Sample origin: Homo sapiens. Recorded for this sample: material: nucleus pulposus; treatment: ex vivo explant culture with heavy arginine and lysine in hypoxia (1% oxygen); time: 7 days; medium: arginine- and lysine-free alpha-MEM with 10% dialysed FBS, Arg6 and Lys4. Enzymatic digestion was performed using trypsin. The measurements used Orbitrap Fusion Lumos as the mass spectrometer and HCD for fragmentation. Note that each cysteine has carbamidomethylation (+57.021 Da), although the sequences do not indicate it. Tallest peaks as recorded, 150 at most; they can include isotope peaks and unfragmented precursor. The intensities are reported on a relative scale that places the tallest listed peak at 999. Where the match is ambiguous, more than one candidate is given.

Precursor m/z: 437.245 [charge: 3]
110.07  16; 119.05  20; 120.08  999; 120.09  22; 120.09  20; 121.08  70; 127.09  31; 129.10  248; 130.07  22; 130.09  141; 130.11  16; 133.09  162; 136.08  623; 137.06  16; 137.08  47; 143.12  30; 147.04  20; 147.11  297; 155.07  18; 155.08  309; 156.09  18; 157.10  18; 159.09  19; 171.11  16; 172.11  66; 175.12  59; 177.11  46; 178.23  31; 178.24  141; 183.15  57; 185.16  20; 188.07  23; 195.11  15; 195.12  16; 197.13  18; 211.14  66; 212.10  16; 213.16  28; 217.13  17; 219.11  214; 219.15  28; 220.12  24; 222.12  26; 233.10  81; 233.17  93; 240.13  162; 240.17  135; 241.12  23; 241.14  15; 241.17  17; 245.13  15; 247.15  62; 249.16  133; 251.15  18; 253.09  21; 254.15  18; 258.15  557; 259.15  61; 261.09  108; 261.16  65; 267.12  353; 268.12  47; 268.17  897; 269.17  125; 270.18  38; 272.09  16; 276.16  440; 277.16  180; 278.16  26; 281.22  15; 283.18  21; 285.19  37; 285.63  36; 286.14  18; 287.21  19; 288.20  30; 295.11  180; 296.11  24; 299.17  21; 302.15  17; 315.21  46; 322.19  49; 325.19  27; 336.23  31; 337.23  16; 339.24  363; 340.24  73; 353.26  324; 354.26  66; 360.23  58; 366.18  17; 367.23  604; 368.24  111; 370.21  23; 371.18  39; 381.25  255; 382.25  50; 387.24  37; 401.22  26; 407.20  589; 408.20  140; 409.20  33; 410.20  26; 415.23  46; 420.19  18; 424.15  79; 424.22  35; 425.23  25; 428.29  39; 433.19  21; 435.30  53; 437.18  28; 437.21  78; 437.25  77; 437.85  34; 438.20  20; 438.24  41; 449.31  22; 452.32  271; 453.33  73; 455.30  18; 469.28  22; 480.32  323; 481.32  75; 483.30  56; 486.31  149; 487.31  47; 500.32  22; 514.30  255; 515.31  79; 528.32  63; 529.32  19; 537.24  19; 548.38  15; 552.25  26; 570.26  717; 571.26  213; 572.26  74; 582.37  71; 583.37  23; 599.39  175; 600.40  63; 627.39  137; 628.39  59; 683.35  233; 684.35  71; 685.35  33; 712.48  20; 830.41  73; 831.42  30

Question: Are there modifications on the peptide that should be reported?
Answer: Negative.

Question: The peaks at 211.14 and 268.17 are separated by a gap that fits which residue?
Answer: It works out to 57.03, which fits glycine (G) (residue mass 57.02).

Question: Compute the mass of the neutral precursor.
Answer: 1308.713 Da [(m/z − 1.00728) × 3].

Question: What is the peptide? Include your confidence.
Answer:
  LPGLVFLYMEK	99%

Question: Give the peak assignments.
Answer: 120.08 imm F, 268.17 b3+, 570.26 y4+, 136.08 imm Y, 367.23 internal-PGLV, 407.20 y3+, 258.15 y2-H2O+, 276.16 y2+, 267.12 internal-YM-CO, 353.26 a4+, 480.32 b5+, 155.08 internal-PG, 147.11 y1+, 452.32 a5+, 381.25 b4+, 514.30 internal-PGLVF, 129.10 y1-H2O+, 683.35 y5+, 571.26 y4+ isotope, 277.16 internal-LY, 295.11 internal-YM, 599.39 a6+, 130.09 y1-NH3+, 408.20 internal-LYM, 627.39 b6+, 240.17 a3+, 249.16 internal-LY-CO, 269.17 b3+ isotope, 368.24 internal-PGLV isotope, 261.09 internal-ME, 233.17 internal-FL-CO, 233.10 internal-ME-CO, 424.15 internal-YME, 515.31 internal-PGLVF isotope, 481.32 b5+ isotope, 830.41 y6+, 453.33 a5+ isotope, 684.35 y5+ isotope, 121.08 imm F isotope, 354.26 a4+ isotope, 211.14 b2+, 261.16 internal-FL, 600.40 a6+ isotope, 247.15 internal-VF, 259.15 y2-H2O+ isotope, 628.39 b6+ isotope, 360.23 internal-LVF, 183.15 a2+, 382.25 b4+ isotope, 137.08 imm Y isotope, 268.12 internal-YM-CO isotope, 270.18 internal-GLV, 285.63 y4++, 424.22 internal-FLY, 685.35 y5+ 2nd isotope, 127.09 internal-PG-CO, 831.42 y6+ isotope, 143.12 internal-GL-CO, 213.16 internal-LV, 219.15 internal-VF-CO, 552.25 y4-H2O+, 278.16 internal-LY isotope, 296.11 internal-YM isotope, 185.16 internal-LV-CO, 537.24 internal-LYME, 286.14 y4++ isotope, 156.09 internal-PG isotope, 241.17 a3+ isotope, 171.11 internal-GL, 130.11 y1-H2O+ isotope